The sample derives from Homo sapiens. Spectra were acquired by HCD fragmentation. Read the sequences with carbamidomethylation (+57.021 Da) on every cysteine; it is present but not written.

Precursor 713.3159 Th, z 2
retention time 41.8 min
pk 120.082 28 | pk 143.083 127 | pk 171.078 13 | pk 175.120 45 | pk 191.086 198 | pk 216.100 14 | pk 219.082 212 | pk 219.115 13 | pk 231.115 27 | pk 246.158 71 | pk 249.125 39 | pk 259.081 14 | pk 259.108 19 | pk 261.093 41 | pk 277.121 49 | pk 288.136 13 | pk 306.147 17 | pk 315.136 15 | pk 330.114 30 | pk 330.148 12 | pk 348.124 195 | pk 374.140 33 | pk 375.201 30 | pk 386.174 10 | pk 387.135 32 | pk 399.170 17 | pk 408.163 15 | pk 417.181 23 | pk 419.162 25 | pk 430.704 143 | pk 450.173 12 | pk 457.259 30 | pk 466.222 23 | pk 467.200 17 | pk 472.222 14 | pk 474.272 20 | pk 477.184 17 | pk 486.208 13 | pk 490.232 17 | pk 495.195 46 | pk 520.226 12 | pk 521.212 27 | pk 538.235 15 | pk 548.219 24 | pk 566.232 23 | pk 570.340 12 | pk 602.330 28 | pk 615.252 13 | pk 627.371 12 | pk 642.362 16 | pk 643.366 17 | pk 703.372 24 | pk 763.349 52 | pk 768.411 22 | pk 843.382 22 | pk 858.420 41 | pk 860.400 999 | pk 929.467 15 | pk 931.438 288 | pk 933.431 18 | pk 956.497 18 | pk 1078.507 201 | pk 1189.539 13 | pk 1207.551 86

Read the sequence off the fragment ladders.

The precursor at m/z 713.3159 with charge 2+ has a neutral mass of 1424.617 Da.

y series (read from the C-terminus; start 19.018, water plus a proton):
y1 175.120: +156.102 = R
y2 246.158: +71.038 = A
y3 375.201: +129.043 = E
y4 474.272: +99.071 = V
y6 763.349: +289.077 = possibly C(+57.02) + E
y7 860.400: +97.051 = P
y8 931.438: +71.038 = A
y9 1078.507: +147.069 = F
y10 1207.551: +129.044 = E
What is left from the last y ion to MH+: 218.07 = possibly A + M(+15.99), or M + S

The b ladder begins at 1.007 (a proton) and is read from the N-terminus:
b2 219.082: +218.075 = possibly A + M(+15.99), or M + S
b3 348.124: +129.042 = E
b4 495.195: +147.071 = F
b5 566.232: +71.037 = A

Together the steps give [218.075]EFAP[289.077]VEAR, with each open stretch written as its mass.

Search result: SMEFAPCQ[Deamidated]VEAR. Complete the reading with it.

218.075 Da is SM, whose residues add up to 218.073.
289.077 Da is C[Carbamidomethyl]Q[Deamidated], whose residues add up to 289.073.
The whole peptide comes to 1424.606 Da, against 1424.617 measured.

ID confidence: 0.99
Peak annotations:
ion	m/z
immonium F	120.08
y1	175.12
a2	191.09
b2	219.08
internal FA	219.12
y2	246.16
internal EF-CO	249.13
internal EF-H2O	259.11
internal ME	261.09
internal EF	277.12
b3-H2O	330.11
b3	348.12
y3	375.20
internal PCQ[Deamidated]	387.14
internal MEF	408.16
y7^2	430.70
y8^2	466.22
a4	467.20
y4	474.27
b4-H2O	477.18
internal PCQ[Deamidated]V	486.21
b4	495.20
a5	538.24
b5-H2O	548.22
b5	566.23
internal PCQ[Deamidated]VE	615.25
y6	763.35
y7	860.40
y8	931.44
y9	1078.51
y10-H2O	1189.54
y10	1207.55